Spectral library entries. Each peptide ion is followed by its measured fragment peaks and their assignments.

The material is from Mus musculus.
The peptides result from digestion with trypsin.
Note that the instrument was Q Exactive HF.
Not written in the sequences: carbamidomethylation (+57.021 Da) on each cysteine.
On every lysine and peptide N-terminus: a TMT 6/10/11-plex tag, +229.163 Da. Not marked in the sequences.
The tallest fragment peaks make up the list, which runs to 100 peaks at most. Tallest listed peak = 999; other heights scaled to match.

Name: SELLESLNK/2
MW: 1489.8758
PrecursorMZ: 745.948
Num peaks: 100
100.1037 23
101.0716 45
101.1007 17
102.0556 27 imm E
110.0719 148
120.0812 108
133.0434 21
133.0609 17
136.0761 60
141.1023 29
157.0974 16
158.0927 20
167.0819 20
167.0930 16
169.0977 20
171.0765 18
173.1499 58
175.1191 72
175.1566 26
176.1600 62
185.0923 17
186.1531 45
188.1600 88
199.0717 16
201.1237 24
215.1392 18
216.0987 32
217.0826 20
229.1665 36
230.1705 999 whole tag
243.1343 20
248.1810 23
273.2131 17
289.2079 50 a1
301.2067 22
301.2442 71
302.5631 19
313.2444 27
315.2600 32
317.2026 70 b1
329.2391 108
331.2184 20
343.2548 36
372.2448 22
376.2763 301 y1
386.2605 61
390.2009 24
418.2503 90 a2
428.2351 18 b2-18
442.3231 107
446.2454 263 b2
447.3144 20
457.3337 41
463.3089 55
473.2930 32 y2-17
473.3297 27
485.3295 83
490.3197 112 y2
500.3046 37
531.3355 53 a3
534.3459 56
541.3923 112
559.3304 199 b3
584.3990 64
586.3412 186
603.4042 55 y3
635.3933 55
640.4619 57
644.4185 19 a4
662.3686 17
672.4158 113 b4
674.3534 17
675.3533 23
683.4666 37
689.4141 26
690.4360 102 y4
697.4839 75
715.3941 39
748.4799 38
773.4619 21 a5
783.5306 24
801.4587 130 b5
809.4425 30
811.5259 88
819.4794 62 y5
828.4793 17
860.4978 21 a6
870.4786 38 b6-18
888.4891 66 b6
908.5074 37
932.5668 42 y6
983.5652 19 b7-18
1001.5733 18 b7
1007.5723 17
1045.6466 22 y7
1115.6119 17 b8
1116.6147 37
1163.6680 20
1332.7557 20
1333.7634 51
Reliability: near certain, 99%

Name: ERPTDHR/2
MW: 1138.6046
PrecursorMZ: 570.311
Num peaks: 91
101.0716 17
102.0556 14 imm E
110.0719 536 imm H
112.0876 88 imm R-17
113.0716 40
113.6887 11
115.0871 44
116.0711 56
122.0715 12
133.0429 11
136.0761 46
138.0663 12
140.0820 19
150.0662 12
155.0815 17
155.0932 21
156.0771 59
157.0978 14
157.1087 60 y1-18
158.0929 83 y1-17
158.1363 17
167.0931 19
169.0608 12
173.1492 11
175.1193 590 y1
176.1597 19
180.0881 16
195.0880 17
197.1038 12
213.7654 12
213.7756 54
225.1714 11
230.1706 160 whole tag
231.0970 18
234.1352 15
235.1194 17
247.1980 16
248.1819 12
252.1462 72
258.1929 10
277.1414 69
278.1255 19
288.1200 13
294.1676 124 y2-18
295.1519 80 y2-17
302.5856 35
312.1782 999 y2
331.2180 21 a1
359.2136 85 b1
376.2403 13
376.2752 19
379.2333 11
414.7249 116 b5^2
423.7320 18
442.2780 40
470.2354 41 int. RPTD
470.2920 41
473.2934 132
483.2550 22 b6^2
492.2597 22
498.2889 99 b2-17
515.3153 109 b2
531.2905 17
533.8121 16
540.2952 22
551.8242 17
552.7910 44
553.3433 14
561.7988 49 parent-17^2
625.3063 38 y5
653.2906 13
668.3928 11
670.3163 13
671.3127 13
672.3201 19
696.3856 12 b4-17
712.4291 17
713.4175 24 b4
730.4425 23
739.4341 19
756.4590 197
784.4167 42
786.4207 19
810.4255 12 b5-18
811.4182 304 b5-17
827.4371 13
828.4436 493 b5
920.4869 13
922.4532 10
964.4535 12
965.4734 17
Reliability: very likely, 85%

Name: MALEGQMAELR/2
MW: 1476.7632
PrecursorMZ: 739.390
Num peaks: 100
101.0717 35 imm Q
102.0557 44 imm E
104.0537 44 imm M
110.0719 150
112.0876 36 imm R-17
115.0872 26
116.0712 37
120.0813 112
136.0763 45
156.1136 31
158.0929 96 y1-17
159.0922 32
173.1500 73
175.1193 302 y1
175.1569 31
176.1602 55
181.0611 15
185.0924 15
185.1292 15
186.0876 57
186.1532 78
188.1600 104
197.1288 29
198.0878 14
201.0876 33
201.1239 27
203.0853 31
213.0871 35
214.5659 23
215.1395 33
229.1671 27
230.1707 999 whole tag
248.1817 23
267.1096 15
271.1764 45 y2-17
273.2129 42
288.2035 190 y2
297.1197 29 int. EGQ-18
301.2443 42
314.1711 22 int. ALE
315.1303 27 int. EGQ
329.2394 44
332.1273 30 int. MAE
333.2162 116 a1
344.2132 24
345.1972 83
358.2657 27
359.2131 28
361.2113 155 b1
370.2662 15
376.2767 190
398.2604 63
404.2545 36 a2
432.2502 121 b2
444.2660 14
457.2995 30
458.2769 47
463.3085 152
477.2134 15
490.2538 40
500.3409 34
515.9865 24
545.3331 113 b3
557.3513 105
576.3937 100
614.3366 47
615.7668 40
640.3851 28
674.3768 130 b4
707.8888 41
713.4041 44
718.3658 28
719.3712 33
720.3702 43
731.3982 74 b5
741.4274 14
748.4251 60
752.8777 24
801.4389 38
804.4047 121 y7
831.4584 50 a6
833.3939 83
834.3959 131
835.3962 188
837.4839 21
859.4553 152 b6
926.5194 14
933.4475 34 y8
947.4800 26
948.4818 35
990.5002 52 b7
1046.5302 32 y9
1061.5330 32 b8
1117.5673 62 y10
1248.6058 31
1257.6390 14
1319.6465 30
1320.6411 100
1322.6420 63
1323.6531 95
Reliability: near certain, 99%

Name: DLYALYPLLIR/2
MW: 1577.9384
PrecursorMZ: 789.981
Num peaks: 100
112.0875 50 imm R-17
115.0871 40
116.0711 58
120.0814 49
136.0760 578 imm Y
156.1137 56
158.0929 105 y1-17
169.1339 51
173.1501 54
175.1192 617 y1
175.1567 15
176.1601 78
183.1495 247 int. PL-28
185.1287 15 int. AL
186.1533 53
188.1598 75
197.1291 19
199.1808 128 int. LL-28
211.1445 423 int. PL
214.2923 21
214.3029 15
227.1760 84 int. LL
229.1674 16
230.1706 575 whole tag
230.1837 20
233.1287 43 int. YP-28
235.1074 66 int. YA
247.1967 16
248.1812 41
249.1603 44 int. LY-28
261.1241 64 int. YP
271.1769 125 y2-17
273.2128 230
277.1550 97 int. LY
288.2037 66 y2
300.1563 19
303.1692 20
315.2599 44
324.2285 310 int. PLL
343.2547 62
344.1951 49
345.1974 925 b1
346.6955 15
348.1920 194 int. LYA
374.2072 114 int. LYP
376.2763 185
377.2387 17
384.2611 109 y3-17
392.1833 42
401.2874 57 y3
409.3178 60
430.2869 227 a2
437.3126 84 int. PLLI
445.2451 19 int. ALYP
456.3399 74
458.2817 429 b2
461.2773 45 int. LYAL
463.2198 51
473.3285 18
475.3452 48
487.2924 49 int. LYPL
511.2549 16 int. YALY
563.3035 96
576.3935 72
593.3510 153 a3
594.3979 135 y5-17
600.3764 17
611.4249 229 y5
619.4022 96
620.3498 17
621.3455 501 b3
664.3893 106 a4
671.4138 16
674.3774 16 b4-18
676.3884 18
689.4775 55
691.3779 35
692.3829 999 b4
757.4608 54 y6-17
774.4861 133 y6
777.4722 99 a5
805.4673 941 b5
840.5161 36
887.5706 126 y7
940.5388 103 a6
948.5092 41
958.6102 184 y8
968.5316 434 b6
1077.5500 15
1121.6729 169 y9
1178.6639 19 b8
1234.7577 295 y10
1349.7968 69
1350.7825 36
1403.7988 18
1404.8066 21
1420.8209 95
1421.8241 231
1423.8340 155
1424.8373 165
Reliability: near certain, 99%